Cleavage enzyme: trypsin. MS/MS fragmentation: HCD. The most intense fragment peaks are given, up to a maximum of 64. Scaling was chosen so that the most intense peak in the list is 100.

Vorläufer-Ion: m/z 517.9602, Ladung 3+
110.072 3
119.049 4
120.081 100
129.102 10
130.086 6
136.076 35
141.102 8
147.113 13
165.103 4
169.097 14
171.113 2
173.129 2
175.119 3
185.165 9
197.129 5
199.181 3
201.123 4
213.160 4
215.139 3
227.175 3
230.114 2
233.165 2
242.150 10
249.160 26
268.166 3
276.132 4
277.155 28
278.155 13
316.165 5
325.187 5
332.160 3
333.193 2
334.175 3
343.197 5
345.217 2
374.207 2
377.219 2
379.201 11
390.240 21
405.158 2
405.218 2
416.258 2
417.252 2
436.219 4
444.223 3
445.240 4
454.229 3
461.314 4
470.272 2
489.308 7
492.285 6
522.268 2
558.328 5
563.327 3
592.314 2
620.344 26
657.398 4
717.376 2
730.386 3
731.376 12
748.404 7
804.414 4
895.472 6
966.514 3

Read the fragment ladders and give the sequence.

With m/z 517.9602 and charge 3+, the precursor has a neutral mass of 1550.859 Da.

y series | from C-terminus | start H2O + H+ (19.018):
y1 147.113: +128.095 = K
y2 278.155: +131.042 = M
y3 379.201: +101.046 = T
y4 492.285: +113.084 = L/I
y5 563.327: +71.042 = A
y6 620.344: +57.017 = G
y7 748.404: +128.060 = Q
y8 895.472: +147.068 = F
y9 966.514: +71.042 = A
Gap from the last y ion to MH+: 585.35 = residues not identified by this step

b ions: N-terminus first, starting mass one proton (1.007):
b2 277.155: +276.148 = a gap that could be L/I + Y
b3 390.240: +113.085 = L/I
b4 489.308: +99.068 = V
b6 657.398: +168.090 = a gap that could be A + P

b 489.308 plus y 966.514 differs from the neutral mass plus two protons by 97.05 = P

The steps fix [276.148]LVPAFQGALTMK, where a mass stands for residues that they leave open. Read L as L or I.

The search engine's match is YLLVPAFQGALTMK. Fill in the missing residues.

The gap of 276.148 is YL, calculated 276.147.
The peptide's calculated mass is 1550.853 Da.

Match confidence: 0.99
Fragment matches:
m/z 120.081: immonium F
m/z 129.102: y1-H2O
m/z 130.086: y1-NH3
m/z 136.076: immonium Y
m/z 141.102: int PA-CO
m/z 147.113: y1
m/z 169.097: int PA
m/z 185.165: int LV-CO
m/z 197.129: int VP
m/z 199.181: int LL-CO
m/z 213.160: int LV
m/z 215.139: int LT
m/z 227.175: int LL
m/z 242.150: int GAL
m/z 249.160: a2
m/z 268.166: int VPA
m/z 277.155: b2
m/z 278.155: y2
m/z 316.165: int PAF
m/z 343.197: int GALT
m/z 379.201: y3
m/z 390.240: b3
m/z 444.223: int PAFQ
m/z 461.314: a4
m/z 489.308: b4
m/z 492.285: y4
m/z 563.327: y5
m/z 620.344: y6
m/z 657.398: b6
m/z 730.386: y7-H2O
m/z 731.376: y7-NH3
m/z 748.404: y7
m/z 895.472: y8
m/z 966.514: y9